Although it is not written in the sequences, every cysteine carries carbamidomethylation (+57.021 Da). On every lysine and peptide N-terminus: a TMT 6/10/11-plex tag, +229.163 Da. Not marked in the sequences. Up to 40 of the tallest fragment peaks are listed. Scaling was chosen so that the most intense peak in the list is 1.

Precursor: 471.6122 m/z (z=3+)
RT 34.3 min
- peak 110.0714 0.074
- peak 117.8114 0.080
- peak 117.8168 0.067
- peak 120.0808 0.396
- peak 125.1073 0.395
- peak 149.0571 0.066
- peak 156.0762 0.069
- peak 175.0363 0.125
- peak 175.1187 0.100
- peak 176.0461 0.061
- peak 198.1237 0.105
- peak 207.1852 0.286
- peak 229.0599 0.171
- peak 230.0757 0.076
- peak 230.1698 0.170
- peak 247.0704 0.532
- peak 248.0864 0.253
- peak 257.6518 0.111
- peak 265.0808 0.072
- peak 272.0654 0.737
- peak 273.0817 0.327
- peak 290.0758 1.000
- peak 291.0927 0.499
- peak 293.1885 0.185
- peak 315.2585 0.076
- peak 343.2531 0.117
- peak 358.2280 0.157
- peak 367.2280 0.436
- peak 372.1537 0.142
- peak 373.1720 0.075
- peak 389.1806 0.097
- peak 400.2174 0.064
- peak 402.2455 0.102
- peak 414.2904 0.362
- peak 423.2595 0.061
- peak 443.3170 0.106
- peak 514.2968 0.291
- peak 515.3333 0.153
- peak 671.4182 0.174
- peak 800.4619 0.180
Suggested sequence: HFVEGVINLR, 99%
Modified residues: only the fixed ones
Formula: C62[13C]4H106N17[15N]O16
Intensity explained: 26%
Backbone bonds with an ion: 8 of 9
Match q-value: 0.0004
Organism: Oceanidesulfovibrio marinus
Observed mass: 1411.815 Da
Fragment ions: 110.0714: H immonium, 120.0808: F immonium, 175.1187: y1, 230.1698: whole tag, 257.6518: b2^2, 367.2280: b1, 400.2174: b5^2, 402.2455: y3, 514.2968: b2, 515.3333: y4, 671.4182: y6, 800.4619: y7

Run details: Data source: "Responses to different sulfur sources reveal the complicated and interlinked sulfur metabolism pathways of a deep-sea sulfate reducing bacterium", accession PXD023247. Species sampled: Oceanidesulfovibrio marinus. The enzyme used for digestion was trypsin. MS instrument: Q Exactive Plus | fragmentation: HCD.